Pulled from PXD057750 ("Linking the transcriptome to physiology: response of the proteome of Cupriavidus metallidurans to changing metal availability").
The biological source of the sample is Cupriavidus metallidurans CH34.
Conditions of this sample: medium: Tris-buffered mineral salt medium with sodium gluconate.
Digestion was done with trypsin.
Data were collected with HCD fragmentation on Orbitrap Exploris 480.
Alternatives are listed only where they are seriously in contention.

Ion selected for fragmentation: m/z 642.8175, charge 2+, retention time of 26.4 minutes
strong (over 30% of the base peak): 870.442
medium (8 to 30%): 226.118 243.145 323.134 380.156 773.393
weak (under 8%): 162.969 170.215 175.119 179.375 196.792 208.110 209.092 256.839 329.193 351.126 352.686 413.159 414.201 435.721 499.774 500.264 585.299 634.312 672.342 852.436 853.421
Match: GDNKPTSQQPGR (confident, 99%)
PTMs: none; Elemental formula: C51H85N19O20; Matched intensity: 77%; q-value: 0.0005; Protein: Pseudouridine synthase (Rmet_2034, Q1LLR3); Species: Cupriavidus metallidurans; Measured neutral mass: 1283.620 Da; Termini: one end was not made by the enzyme
Assignments: 175.119 is y1 +R, 329.193 is y3 +PG, 672.342 is y6 +SQQ, 773.393 is y7 +T, 870.442 is y8 +P, 435.721 is y8^2+, 499.774 is y9^2+ +K, 852.436 is y8-H2O, 853.421 is y8-NH3, 634.312 is parent-NH3^2+, 226.118 is internal QP, 243.145 is internal NK, 414.201 is internal PTSQ